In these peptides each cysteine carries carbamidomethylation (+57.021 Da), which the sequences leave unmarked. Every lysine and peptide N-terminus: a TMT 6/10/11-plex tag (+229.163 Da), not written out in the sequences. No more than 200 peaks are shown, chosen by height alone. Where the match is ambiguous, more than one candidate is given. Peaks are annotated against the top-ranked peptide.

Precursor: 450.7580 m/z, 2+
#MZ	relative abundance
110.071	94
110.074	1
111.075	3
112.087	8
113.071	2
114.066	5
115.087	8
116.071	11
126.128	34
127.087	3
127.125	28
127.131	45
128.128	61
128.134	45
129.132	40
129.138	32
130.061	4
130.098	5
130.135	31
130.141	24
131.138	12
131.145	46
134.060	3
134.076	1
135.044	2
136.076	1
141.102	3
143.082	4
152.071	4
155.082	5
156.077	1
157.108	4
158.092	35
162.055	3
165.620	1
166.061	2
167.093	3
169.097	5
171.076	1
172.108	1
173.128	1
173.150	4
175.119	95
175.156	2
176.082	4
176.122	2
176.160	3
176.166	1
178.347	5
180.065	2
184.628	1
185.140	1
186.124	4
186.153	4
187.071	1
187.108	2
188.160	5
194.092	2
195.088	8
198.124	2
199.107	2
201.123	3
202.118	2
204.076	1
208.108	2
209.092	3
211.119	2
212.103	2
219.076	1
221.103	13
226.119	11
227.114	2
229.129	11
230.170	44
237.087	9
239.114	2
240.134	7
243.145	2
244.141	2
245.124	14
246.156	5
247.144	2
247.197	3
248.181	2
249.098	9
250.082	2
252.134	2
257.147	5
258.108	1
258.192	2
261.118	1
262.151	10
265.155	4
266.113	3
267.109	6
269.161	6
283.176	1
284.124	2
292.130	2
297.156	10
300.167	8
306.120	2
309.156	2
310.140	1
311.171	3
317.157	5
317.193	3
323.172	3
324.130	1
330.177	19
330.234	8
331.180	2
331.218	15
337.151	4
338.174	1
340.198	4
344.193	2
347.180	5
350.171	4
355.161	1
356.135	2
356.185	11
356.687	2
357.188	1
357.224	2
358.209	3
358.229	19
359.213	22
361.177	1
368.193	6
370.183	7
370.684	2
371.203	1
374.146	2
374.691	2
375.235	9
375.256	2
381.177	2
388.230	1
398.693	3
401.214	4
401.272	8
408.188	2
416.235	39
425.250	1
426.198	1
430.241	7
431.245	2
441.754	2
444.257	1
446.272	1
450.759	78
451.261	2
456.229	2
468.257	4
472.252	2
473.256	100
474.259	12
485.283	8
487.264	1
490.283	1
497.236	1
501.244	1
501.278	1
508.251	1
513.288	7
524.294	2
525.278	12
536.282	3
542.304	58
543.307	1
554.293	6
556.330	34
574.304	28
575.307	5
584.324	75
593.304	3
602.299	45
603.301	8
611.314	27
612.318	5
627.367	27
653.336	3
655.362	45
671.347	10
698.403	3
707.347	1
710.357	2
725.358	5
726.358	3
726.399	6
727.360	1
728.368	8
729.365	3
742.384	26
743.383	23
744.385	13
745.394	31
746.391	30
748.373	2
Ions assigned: y1+ +R at 175.119 | y2+ +A at 246.156 | y3+ +A at 317.193 | y4+ +A at 388.230 | y5+ +P at 485.283 | y5++ at 243.145 | y6+ +G at 542.304 | b1+ +E at 359.213 | b2+ +G at 416.235 | b3+ +P at 513.288 | b4+ +A at 584.324 | b5+ +A at 655.362 | b6+ +A at 726.399 | y1-H2O+ at 157.108 | y1-NH3+ at 158.092 | y2-NH3+ at 229.129 | y3-NH3+ at 300.167 | y4-NH3+ at 371.203 | y5-NH3+ at 468.257 | y6-NH3+ at 525.278 | a1+ at 331.218 | a4+ at 556.330 | a5+ at 627.367 | a6+ at 698.403 | precursor-H2O++ at 441.754 | precursor++ at 450.759 | internal GPA at 226.119 | internal PAA at 240.134 | internal GPAA at 297.156 | internal PAAA at 311.171 | Imm-R-NH3 at 112.087 | cleaved tag at 230.170 | tag reporter at 126.128 | tag reporter at 127.125 | tag reporter at 127.131 | tag reporter at 128.128 | tag reporter at 128.134 | tag reporter at 129.132 | tag reporter at 129.138 | tag reporter at 130.135 | tag reporter at 130.141 | tag reporter at 131.138 | tag reporter at 131.145 | y1+ 13C at 176.122 | precursor++ 13C at 451.261 | y6+ 13C at 543.307
Best candidate: EGPAAAR, 0.99
Chemical formula: C35[13C]4H66N11[15N]O12; Monoisotopic mass: 899.5028 Da; Error: -1.5 ppm; Matched intensity: 54%; Bond coverage: 6 of 6; Species: Homo sapiens

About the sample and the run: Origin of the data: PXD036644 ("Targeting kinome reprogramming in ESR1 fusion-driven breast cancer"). Species in the dataset: Homo sapiens and Mus musculus. Sample conditions: material: patient-derived xenograft tumor; clinical group: ER-positive breast cancer; fraction: 05. Proteins were proteolysed with trypsin. Data were collected with HCD fragmentation on LTQ Orbitrap.